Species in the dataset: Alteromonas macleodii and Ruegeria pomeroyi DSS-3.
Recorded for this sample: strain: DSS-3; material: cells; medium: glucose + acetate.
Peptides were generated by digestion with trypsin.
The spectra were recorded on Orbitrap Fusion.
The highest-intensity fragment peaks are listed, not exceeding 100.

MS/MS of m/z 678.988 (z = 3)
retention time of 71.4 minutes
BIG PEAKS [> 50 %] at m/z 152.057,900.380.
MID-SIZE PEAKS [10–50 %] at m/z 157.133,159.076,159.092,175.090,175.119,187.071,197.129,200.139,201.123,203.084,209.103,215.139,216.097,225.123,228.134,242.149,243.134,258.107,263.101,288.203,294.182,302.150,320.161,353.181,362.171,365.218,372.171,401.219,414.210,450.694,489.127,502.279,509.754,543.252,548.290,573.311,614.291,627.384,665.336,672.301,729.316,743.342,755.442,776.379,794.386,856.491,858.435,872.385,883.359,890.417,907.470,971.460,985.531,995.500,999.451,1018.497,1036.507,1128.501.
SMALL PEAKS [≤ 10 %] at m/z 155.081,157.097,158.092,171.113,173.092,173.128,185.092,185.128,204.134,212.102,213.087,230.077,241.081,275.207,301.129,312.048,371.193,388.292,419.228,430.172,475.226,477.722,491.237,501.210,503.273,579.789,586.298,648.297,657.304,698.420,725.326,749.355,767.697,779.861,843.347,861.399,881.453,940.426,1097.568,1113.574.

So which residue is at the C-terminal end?
Residue: lysine (K).

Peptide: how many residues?
It contains 18 residues.

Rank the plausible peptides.
DRAAEADNGVEIEYHAFK
Reliability: 99%
Also possible: none found

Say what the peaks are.
  294.18 y(2)+
  365.22 y(3)+
  414.21 b(4)+
  430.17 int EYH
  450.69 b(9)++
  501.21 int EYHA
  502.28 y(4)+
  509.75 y(8)-H2O++
  543.25 b(5)+
  586.30 a(6)+
  614.29 b(6)+
  665.34 y(5)+
  729.32 b(7)+
  776.38 y(6)-H2O+
  794.39 y(6)+
  872.39 a(9)+
  883.36 b(9)-NH3+
  900.38 b(9)+
  907.47 y(7)+
  971.46 a(10)+
  999.45 b(10)+
  1018.50 y(8)-H2O+
  1036.51 y(8)+
  1128.50 b(11)+
Probably co-isolated: ELQETGAPIEIR (2+, m/z 678.36): y(1)+ 175.12, b(2)+ 243.13, y(2)+ 288.20, b(3)+ 371.19, y(5)+ 627.38, y(6)+ 698.42, y(7)+ 755.44, y(8)+ 856.49, y(9)+ 985.53